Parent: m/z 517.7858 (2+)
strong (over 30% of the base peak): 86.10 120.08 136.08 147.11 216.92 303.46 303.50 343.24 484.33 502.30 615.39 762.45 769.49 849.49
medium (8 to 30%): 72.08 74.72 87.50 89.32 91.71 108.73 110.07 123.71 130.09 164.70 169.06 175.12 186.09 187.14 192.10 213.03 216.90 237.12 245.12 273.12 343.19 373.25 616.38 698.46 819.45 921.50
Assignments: 72.08 [immonium V], 86.10 [immonium L/I], 120.08 [immonium F], 169.06 [b2-NH3], 175.12 [y1], 186.09 [b2], 245.12 [a3], 273.12 [b3], 373.25 [y3], 502.30 [y4], 615.39 [y5], 762.45 [y6], 849.49 [y7]
Likeliest peptide: ANSFLEVVR (very strong, 99%)
Modified residues: none | Chemical formula: C46H75N13O14 | Calculated monoisotopic mass: 1033.5556 Da | Intensity explained: 39% | Cleavages seen: 6 of 8 | Protein: E1 ubiquitin-activating enzyme (Uba1, Q8T0L3) | Protein positions: 501-509 | Organism: Drosophila melanogaster | Precursor neutral mass: 1033.557 Da | Stretches of unproven order: A1-N2

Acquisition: The material is from Drosophila melanogaster. Sample conditions: material: cultured cells; medium: Schneider's Drosophila medium; time: 48 h. The enzyme used for digestion was trypsin. Acquired on Q Exactive HF with HCD.